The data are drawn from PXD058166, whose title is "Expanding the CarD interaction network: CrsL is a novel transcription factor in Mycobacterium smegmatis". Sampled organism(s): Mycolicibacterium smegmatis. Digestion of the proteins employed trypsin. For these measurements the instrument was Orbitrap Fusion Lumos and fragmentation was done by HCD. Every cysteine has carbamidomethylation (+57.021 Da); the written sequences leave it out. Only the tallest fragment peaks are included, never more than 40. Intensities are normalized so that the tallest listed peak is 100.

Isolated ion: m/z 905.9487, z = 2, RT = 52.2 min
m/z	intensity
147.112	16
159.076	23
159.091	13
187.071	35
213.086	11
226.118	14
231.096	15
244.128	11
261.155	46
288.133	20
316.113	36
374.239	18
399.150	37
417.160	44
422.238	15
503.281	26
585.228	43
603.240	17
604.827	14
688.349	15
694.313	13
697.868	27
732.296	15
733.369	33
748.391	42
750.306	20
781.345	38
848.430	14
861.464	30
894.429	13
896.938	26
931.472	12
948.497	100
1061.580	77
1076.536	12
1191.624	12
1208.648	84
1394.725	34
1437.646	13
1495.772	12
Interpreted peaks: 147.112 y1 +K | 261.155 y2 +N | 374.239 y3 +L | 503.281 y4 +E | 733.369 y6 +TE | 861.464 y7 +K | 948.497 y8 +S | 1061.580 y9 +L | 1208.648 y10 +F | 604.827 y10++ | 1394.725 y11 +W | 697.868 y11++ | 1495.772 y12 +T | 748.391 y12++ | 848.430 y14++ +AE | 187.071 b2 +DA | 316.113 b3 +E | 417.160 b4 +T | 603.240 b5 +W | 750.306 b6 +F | 1437.646 b12 | 244.128 y2-NH3 | 931.472 y8-NH3 | 1191.624 y10-NH3 | 399.150 b4-H2O | 585.228 b5-H2O | 732.296 b6-H2O | 159.076 a2 | 896.938 precursor-H2O++ | 213.086 int(ET-H2O) | 231.096 int(ET) | 288.133 int(TW) | 159.091 imm W
Proposed peptide: DAETWFLSKTEELNK, probability 0.99
PTMs: none
Molecular formula: C81H123N19O28
Mass error: +2.4 ppm
Share of listed intensity explained: 89%
Bonds covered: 13 of 14
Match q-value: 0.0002
From protein: Keratin, type I cytoskeletal 16 (KRT16, P08779)
Neutral mass: 1809.883 Da